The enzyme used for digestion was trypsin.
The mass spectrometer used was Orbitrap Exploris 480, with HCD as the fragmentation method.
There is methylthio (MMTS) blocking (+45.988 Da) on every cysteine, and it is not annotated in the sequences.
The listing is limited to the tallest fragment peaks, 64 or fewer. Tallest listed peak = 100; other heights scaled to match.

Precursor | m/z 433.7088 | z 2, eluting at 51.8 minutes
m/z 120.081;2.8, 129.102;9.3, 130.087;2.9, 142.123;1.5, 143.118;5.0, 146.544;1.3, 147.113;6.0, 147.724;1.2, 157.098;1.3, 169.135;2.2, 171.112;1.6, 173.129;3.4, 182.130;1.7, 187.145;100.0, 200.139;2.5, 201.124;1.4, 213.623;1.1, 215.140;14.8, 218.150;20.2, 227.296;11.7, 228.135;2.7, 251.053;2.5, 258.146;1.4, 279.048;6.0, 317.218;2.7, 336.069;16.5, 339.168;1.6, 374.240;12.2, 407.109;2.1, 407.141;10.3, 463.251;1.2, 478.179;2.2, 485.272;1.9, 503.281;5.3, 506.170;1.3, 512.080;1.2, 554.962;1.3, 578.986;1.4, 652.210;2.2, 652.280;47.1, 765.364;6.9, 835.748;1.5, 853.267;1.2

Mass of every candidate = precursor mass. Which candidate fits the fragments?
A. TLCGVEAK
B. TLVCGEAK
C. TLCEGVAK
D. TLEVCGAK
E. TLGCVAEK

C - TLCEGVAK.

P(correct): 99%
Peak identities: y1+ at 147.11 | y2+ at 218.15 | y3+ at 317.22 | y4+ at 374.24 | y5+ at 503.28 | y6+ at 652.28 | y7+ at 765.36 | b2+ at 215.14 | y1-H2O+ at 129.10 | y1-NH3+ at 130.09 | y2-H2O+ at 200.14 | y2-NH3+ at 201.12 | y5-H2O+ at 485.27 | a2+ at 187.15 | internal VA-CO at 143.12 | internal GV at 157.10 | internal VA at 171.11 | internal GVA at 228.14 | internal CE-CO at 251.05 | internal CE at 279.05 | internal CEG at 336.07